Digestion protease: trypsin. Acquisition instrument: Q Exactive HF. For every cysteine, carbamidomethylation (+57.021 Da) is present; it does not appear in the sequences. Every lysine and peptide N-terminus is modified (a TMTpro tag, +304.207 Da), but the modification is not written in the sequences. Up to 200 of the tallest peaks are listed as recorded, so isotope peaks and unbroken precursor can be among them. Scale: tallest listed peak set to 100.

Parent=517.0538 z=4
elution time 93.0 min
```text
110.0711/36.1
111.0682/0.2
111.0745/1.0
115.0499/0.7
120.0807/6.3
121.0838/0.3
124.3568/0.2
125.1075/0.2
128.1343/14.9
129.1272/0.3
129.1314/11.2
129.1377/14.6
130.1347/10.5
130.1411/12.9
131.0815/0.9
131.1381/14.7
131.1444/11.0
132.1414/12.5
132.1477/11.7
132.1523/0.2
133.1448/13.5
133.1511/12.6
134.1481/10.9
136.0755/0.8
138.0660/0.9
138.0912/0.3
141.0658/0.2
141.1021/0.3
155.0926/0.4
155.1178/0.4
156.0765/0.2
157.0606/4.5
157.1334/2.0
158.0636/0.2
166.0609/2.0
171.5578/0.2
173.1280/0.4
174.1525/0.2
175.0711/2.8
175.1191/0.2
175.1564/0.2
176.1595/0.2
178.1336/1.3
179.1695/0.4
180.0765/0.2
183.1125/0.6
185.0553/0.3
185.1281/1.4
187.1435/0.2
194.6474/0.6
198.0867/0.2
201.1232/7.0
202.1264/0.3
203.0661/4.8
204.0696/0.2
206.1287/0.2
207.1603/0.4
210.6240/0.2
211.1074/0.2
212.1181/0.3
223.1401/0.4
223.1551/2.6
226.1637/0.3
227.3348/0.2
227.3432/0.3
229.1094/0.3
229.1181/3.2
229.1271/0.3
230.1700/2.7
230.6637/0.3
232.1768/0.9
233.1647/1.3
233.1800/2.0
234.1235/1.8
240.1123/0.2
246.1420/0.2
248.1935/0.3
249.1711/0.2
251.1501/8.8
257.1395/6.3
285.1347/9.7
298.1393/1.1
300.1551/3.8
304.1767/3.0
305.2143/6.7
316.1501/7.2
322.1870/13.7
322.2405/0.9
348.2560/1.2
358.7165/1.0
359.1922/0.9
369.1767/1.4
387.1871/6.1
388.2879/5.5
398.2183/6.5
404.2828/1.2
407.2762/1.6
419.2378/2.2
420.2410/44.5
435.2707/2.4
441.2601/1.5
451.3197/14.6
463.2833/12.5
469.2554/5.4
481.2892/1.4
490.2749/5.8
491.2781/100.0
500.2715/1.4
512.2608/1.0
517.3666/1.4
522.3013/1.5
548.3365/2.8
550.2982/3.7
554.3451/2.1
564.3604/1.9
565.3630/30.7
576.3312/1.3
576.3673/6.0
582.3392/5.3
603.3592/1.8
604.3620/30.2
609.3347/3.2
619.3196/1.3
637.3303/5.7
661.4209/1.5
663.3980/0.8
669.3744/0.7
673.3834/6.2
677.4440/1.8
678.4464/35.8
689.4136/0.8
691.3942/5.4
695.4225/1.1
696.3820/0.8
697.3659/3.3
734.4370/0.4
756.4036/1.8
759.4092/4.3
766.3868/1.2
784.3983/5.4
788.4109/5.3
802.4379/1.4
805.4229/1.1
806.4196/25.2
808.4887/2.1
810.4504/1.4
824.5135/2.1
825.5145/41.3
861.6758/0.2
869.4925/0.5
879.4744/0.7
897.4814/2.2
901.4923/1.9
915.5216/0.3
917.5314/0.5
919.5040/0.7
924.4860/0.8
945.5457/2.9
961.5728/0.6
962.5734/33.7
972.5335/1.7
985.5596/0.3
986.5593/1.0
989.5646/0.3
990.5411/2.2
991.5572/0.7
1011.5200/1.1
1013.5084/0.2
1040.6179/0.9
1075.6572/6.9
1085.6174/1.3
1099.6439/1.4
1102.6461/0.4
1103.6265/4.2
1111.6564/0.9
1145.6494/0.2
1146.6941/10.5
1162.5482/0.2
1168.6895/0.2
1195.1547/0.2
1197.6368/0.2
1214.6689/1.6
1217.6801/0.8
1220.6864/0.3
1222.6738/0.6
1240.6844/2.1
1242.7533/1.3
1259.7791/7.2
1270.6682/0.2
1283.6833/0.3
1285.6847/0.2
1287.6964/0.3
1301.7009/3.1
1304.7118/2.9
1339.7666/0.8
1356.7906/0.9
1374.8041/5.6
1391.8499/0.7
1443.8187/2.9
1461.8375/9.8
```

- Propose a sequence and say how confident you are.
  DALSDLALHFLNK - 0.99

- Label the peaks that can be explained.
  451.3197 y1, 226.1637 y1²⁺, 565.3630 y2, 678.4464 y3, 825.5145 y4, 962.5734 y5, 1075.6572 y6, 1146.6941 y7, 1259.7791 y8, 1374.8041 y9, 1461.8375 y10, 420.2410 b1, 491.2781 b2, 604.3620 b3, 691.3942 b4, 806.4196 b5, 919.5040 b6, 990.5411 b7, 1103.6265 b8, 1240.6844 b9, 548.3365 y2-NH3, 661.4209 y3-NH3, 808.4887 y4-NH3, 945.5457 y5-NH3, 1242.7533 y8-NH3, 1356.7906 y9-H2O, 1443.8187 y10-H2O, 673.3834 b4-H2O, 788.4109 b5-H2O, 901.4923 b6-H2O, 972.5335 b7-H2O, 1085.6174 b8-H2O, 1222.6738 b9-H2O, 463.2833 a2, 576.3673 a3, 663.3980 a4, 157.1334 internal-AL-CO, 173.1280 internal-LS-CO, 175.0711 internal-SD-CO, 183.1125 internal-LS-H2O, 185.0553 internal-SD-H2O, 185.1281 internal-AL, 201.1232 internal-LS, 203.0661 internal-SD, 223.1551 internal-LH-CO, 229.1181 internal-DL, 251.1501 internal-LH, 257.1395 internal-HF-CO, 285.1347 internal-HF, 298.1393 internal-LSD-H2O, 300.1551 internal-DLA, 316.1501 internal-LSD, 322.1870 internal-ALH, 387.1871 internal-ALSD, 398.2183 internal-LHF, 435.2707 internal-LALH, 469.2554 internal-ALHF, 512.2608 internal-HFLN, 110.0711 immonium H, 120.0807 immonium F, 305.2143 tag ion, 128.1343 reporter ion, 129.1272 reporter ion, 129.1314 reporter ion, 129.1377 reporter ion, 130.1347 reporter ion, 130.1411 reporter ion, 131.1381 reporter ion, 131.1444 reporter ion, 132.1414 reporter ion, 132.1477 reporter ion, 132.1523 reporter ion, 133.1448 reporter ion, 133.1511 reporter ion, 134.1481 reporter ion, 111.0745 immonium H+i, 121.0838 immonium F+i, 202.1264 internal-LS+i, 204.0696 internal-SD+i

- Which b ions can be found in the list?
  b1, b2, b3, b4, b5, b6, b7, b8 and b9.

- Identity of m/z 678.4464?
  Assignment for m/z 678.4464: y3, i.e. the last 3 residues (LNK), charge 1+.

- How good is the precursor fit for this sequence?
  The error is -0.2 ppm, given a calculated m/z of 517.0539.

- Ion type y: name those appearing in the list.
  y1, y2, y3, y4, y5, y6, y7, y8, y9 and y10.